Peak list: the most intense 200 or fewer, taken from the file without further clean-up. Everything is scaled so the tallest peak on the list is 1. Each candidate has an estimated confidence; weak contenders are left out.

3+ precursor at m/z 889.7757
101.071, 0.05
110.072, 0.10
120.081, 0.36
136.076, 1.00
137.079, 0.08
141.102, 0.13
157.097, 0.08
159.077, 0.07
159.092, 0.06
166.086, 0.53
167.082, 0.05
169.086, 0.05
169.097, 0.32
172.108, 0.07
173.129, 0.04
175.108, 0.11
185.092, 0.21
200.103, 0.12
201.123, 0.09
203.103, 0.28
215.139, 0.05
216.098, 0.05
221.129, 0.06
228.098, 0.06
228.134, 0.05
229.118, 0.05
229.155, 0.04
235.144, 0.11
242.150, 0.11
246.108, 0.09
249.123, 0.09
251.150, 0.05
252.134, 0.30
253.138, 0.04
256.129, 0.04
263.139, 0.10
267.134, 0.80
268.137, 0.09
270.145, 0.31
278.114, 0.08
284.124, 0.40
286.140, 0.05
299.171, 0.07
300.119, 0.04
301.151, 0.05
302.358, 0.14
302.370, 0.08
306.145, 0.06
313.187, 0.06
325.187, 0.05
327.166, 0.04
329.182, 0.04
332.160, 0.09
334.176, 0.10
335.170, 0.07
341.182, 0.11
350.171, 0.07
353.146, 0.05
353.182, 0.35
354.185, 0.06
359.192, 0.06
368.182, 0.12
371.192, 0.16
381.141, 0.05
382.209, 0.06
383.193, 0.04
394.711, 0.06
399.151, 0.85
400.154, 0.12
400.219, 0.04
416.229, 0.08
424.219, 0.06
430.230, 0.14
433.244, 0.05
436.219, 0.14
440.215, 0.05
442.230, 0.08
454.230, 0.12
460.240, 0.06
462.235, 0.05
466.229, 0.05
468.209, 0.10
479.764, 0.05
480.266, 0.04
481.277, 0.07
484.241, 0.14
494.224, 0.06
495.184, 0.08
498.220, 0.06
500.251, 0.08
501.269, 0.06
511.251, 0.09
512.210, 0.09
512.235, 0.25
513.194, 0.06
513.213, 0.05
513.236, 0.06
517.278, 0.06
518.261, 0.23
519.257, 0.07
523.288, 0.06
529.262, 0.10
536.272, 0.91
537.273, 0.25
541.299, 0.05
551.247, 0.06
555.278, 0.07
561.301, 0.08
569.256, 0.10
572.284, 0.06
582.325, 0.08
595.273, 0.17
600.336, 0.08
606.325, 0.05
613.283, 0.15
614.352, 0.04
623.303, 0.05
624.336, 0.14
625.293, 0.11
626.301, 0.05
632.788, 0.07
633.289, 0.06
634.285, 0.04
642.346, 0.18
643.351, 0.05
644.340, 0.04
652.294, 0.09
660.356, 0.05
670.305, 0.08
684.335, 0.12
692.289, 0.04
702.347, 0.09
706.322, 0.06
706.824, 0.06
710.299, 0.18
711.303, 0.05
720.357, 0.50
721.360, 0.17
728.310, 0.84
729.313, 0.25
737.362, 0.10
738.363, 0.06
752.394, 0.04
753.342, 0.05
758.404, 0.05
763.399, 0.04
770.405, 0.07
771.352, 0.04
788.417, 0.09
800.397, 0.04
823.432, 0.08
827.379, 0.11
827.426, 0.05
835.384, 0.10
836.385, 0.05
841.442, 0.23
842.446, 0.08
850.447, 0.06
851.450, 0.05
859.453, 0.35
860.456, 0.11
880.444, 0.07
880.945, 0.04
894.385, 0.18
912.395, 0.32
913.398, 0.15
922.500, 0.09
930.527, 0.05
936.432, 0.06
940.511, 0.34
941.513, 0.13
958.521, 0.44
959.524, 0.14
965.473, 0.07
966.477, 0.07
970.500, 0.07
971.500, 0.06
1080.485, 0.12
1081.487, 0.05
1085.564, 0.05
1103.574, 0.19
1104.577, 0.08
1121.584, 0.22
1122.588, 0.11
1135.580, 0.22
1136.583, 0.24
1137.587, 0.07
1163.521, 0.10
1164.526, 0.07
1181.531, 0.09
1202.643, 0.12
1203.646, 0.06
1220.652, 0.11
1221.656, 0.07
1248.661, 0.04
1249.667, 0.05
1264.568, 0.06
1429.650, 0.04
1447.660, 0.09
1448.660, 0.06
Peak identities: 166.09 y1 +F, 267.13 y2 +T, 368.18 y3 +T, 536.27 y5 +PA, 623.30 y6 +S, 720.36 y7 +P, 835.38 y8 +D, 936.43 y9 +T, 1447.66 y14, 159.08 b2 +TG, 246.11 b3 +S, 359.19 b4 +I, 460.24 b5 +T, 660.36 b7 +SI, 788.42 b8 +Q, 859.45 b9 +A, 958.52 b10 +V, 1121.58 b11 +Y, 1220.65 b12 +V, 249.12 y2-H2O, 350.17 y3-H2O, 518.26 y5-H2O, 702.35 y7-H2O, 1429.65 y14-H2O, 228.10 b3-H2O, 341.18 b4-H2O, 442.23 b5-H2O, 529.26 b6-H2O, 642.35 b7-H2O, 770.41 b8-H2O, 841.44 b9-H2O, 940.51 b10-H2O, 1103.57 b11-H2O, 1202.64 b12-H2O, 930.53 a10, 141.10 int. PA-CO, 157.10 int. PS-CO, 167.08 int. PS-H2O, 169.10 int. PA, 172.11 int. QA-CO, 173.13 int. SI-CO, 175.11 int. TT-CO, 185.09 int. PS, 200.10 int. QA, 201.12 int. SI, 203.10 int. TT, 215.14 int. IT, 229.12 int. DL, 235.14 int. VY-CO, 242.15 int. IQ, 252.13 int. PAT-H2O, 256.13 int. SPA, 263.14 int. VY, 270.15 int. PAT, 284.12 int. PAD, 299.17 int. QAV, 300.12 int. DPS, 313.19 int. IQA, 329.18 int. SIQ, 334.18 int. AVY, 353.18 int. PSPA, 371.19 int. PATT, 383.19 int. VPAD, 399.15 int. PADD, 400.22 int. SIQA, 430.23 int. TSIQ, 433.24 int. AVYV, 454.23 int. PSPAT, 462.24 int. QAVY, 512.24 int. PADDL, 555.28 int. PSPATT, 613.28 int. PADDLT, 101.07 imm Q, 120.08 imm F, 136.08 imm Y, 137.08 imm Y 13C, 253.14 int. PAT-H2O 13C, 268.14 y2 13C, 354.19 int. PSPA 13C, 400.15 int. PADD 13C, 513.24 int. PADDL 13C, 537.27 y5 13C, 643.35 b7-H2O 13C, 721.36 y7 13C, 836.39 y8 13C, 842.45 b9-H2O 13C, 860.46 b9 13C, 941.51 b10-H2O 13C, 959.52 b10 13C, 1104.58 b11-H2O 13C, 1122.59 b11 13C, 1203.65 b12-H2O 13C, 1221.66 b12 13C, 1448.66 y14 13C
Call: TGSITSIQAVYVPADDLTDPSPATTF (confidence 99%)
Molecular formula: C118H183N27O43
Bond coverage: 18 of 25
Precursor neutral mass: 2666.305 Da
Specificity: one end was not made by the enzyme
Order not shown by the fragments: T1-G2, S6-I7, P13-L17, P22-A23

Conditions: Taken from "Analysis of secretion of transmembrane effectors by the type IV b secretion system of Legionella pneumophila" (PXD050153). Organism(s): Legionella pneumophila. Enzymatic digestion was performed using trypsin. Acquisition details: instrument Q Exactive, fragmentation HCD.